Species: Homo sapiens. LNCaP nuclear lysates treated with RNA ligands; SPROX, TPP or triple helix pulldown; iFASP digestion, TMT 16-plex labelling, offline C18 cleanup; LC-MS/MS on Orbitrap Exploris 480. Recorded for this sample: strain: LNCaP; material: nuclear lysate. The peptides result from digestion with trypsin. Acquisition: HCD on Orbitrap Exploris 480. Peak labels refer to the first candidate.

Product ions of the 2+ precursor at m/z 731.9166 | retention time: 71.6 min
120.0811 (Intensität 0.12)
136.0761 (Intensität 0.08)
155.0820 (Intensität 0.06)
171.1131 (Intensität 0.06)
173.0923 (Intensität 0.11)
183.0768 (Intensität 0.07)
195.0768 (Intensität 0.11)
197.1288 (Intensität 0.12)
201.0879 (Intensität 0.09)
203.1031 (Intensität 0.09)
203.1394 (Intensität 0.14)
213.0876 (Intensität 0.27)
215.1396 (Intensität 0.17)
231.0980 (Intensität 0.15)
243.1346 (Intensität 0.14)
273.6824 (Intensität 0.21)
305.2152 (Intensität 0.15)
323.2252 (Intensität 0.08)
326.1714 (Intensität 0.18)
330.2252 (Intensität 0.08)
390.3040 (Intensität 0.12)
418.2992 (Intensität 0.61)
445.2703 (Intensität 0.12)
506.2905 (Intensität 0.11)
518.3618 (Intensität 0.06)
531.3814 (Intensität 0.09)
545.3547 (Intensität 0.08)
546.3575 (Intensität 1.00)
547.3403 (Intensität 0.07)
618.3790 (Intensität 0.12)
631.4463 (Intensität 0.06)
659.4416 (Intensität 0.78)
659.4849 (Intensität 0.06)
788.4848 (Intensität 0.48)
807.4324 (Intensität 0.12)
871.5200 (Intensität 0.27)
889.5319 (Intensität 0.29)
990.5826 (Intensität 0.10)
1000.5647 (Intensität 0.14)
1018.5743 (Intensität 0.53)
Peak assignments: y2 +AL = 203.1394 | y4 +IE = 445.2703 | b1 +[+304.2071]-L = 418.2992 | b2 +Q = 546.3575 | b3 +L = 659.4416 | b4 +E = 788.4848 | b5 +T = 889.5319 | b6 +E = 1018.5743 | b5-H2O = 871.5200 | b6-H2O = 1000.5647 | a1 = 390.3040 | a2 = 518.3618 | a3 = 631.4463 | a6 = 990.5826 | int. EA-CO = 173.0923 | int. EA-H2O = 183.0768 | int. EA = 201.0879 | int. ET-CO = 203.1031 | int. ET-H2O = 213.0876 | int. LE-CO = 215.1396 | int. ET = 231.0980 | int. LE = 243.1346 | tag ion = 305.2152
First choice: [+304.2071]-LQLETEIEAL (confident)
Theoretical neutral mass: 1461.8251 Da
Mass error: -4.4 ppm
Cleavages seen: 7 of 9
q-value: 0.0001
From protein: Keratin, type I cytoskeletal 18 (KRT18, P05783)
Location: 197-206
Organism: Homo sapiens
Precursor neutral mass: 1461.819 Da
Peptide ends: one end was not made by the enzyme